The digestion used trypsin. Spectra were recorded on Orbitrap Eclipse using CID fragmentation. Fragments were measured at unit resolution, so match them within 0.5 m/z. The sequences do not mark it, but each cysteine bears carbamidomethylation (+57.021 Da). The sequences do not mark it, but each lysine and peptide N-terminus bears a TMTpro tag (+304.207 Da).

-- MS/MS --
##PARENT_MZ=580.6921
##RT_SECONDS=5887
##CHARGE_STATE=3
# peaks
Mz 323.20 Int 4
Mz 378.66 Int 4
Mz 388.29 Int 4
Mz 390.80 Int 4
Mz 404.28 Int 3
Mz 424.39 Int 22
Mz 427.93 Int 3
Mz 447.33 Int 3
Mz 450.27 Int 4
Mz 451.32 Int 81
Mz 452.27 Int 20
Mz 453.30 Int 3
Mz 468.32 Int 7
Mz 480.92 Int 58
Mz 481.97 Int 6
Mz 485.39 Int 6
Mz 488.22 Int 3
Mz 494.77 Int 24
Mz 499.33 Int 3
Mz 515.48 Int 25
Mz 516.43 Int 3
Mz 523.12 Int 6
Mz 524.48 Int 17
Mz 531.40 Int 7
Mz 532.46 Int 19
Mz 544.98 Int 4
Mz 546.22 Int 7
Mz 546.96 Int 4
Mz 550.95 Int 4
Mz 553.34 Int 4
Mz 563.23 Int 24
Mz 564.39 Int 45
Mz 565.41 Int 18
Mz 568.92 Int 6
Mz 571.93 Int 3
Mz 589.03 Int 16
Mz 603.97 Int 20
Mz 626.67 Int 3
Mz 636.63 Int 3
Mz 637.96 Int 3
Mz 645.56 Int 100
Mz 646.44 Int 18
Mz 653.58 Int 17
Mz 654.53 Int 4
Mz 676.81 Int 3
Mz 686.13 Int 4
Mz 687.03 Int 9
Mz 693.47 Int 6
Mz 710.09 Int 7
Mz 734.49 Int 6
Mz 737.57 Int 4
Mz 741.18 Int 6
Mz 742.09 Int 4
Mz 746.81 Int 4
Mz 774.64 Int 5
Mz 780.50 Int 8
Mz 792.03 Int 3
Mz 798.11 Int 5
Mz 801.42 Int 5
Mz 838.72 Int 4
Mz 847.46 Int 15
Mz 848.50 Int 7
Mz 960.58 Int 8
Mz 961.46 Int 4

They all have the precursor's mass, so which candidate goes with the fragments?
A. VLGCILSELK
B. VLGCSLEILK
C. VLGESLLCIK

It is A, VLGCILSELK.

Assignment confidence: 0.99
What each peak is: 404.28 b1 | 424.39 b5^2+ | 447.33 y5^2+ | 451.32 y1 | 452.27 y1 13C | 480.92 b6^2+ | 494.77 y6-18^2+ | 499.33 b2-18 | 515.48 b7-18^2+ | 524.48 b7^2+ | 564.39 y2 | 565.41 y2 13C | 589.03 b8^2+ | 645.56 b9^2+ | 693.47 y3 | 734.49 b4 | 780.50 y4 | 847.46 b5 | 848.50 b5 13C | 960.58 b6 | 961.46 b6 13C